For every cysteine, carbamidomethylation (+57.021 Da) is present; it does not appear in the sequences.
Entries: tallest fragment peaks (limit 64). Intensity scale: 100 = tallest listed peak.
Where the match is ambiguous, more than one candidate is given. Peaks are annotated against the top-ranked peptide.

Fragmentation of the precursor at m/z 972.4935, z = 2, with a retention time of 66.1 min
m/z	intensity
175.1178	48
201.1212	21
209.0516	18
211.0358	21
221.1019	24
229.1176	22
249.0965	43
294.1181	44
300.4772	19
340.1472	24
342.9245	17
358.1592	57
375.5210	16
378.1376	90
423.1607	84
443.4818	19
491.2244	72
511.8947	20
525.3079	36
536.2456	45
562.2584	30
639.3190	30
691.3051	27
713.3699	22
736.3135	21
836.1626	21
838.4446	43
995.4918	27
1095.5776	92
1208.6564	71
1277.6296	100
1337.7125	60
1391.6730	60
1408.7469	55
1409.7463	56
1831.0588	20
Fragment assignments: 175.1178 y1 +R, 525.3079 y5, 838.4446 y8 +ANQ, 1095.5776 y11 +GTV, 1208.6564 y12 +L, 1337.7125 y13 +E, 1408.7469 y14 +A, 294.1181 b2 +[Formyl]-QH, 423.1607 b3 +E, 536.2456 b4 +L, 736.3135 b6 +AE, 201.1212 internal TV, 1409.7463 y14 13C
ID: [Formyl]-QHELAELGTVANQPGPVR
Posterior probability: 90%
Monoisotopic mass: 1942.9861 Da; Mass error: -7.0 ppm; Share of listed intensity explained: 46%; Cleavages seen: 9 of 17; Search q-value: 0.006; Measured neutral mass: 1942.972 Da

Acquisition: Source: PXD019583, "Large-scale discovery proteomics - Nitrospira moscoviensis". Derived from Nitrospira moscoviensis. Experimental condition: run type: fraction series; strain: M-1; genome: NZ_CP011801.1; material: cells; medium: NOB mineral salts medium with nitrite; setting: membrane bioreactor, steady state; extract: soluble protein fraction, high pH reversed-phase fractionated; fraction: high pH fraction 4. Digestion: trypsin. Spectra from Q Exactive.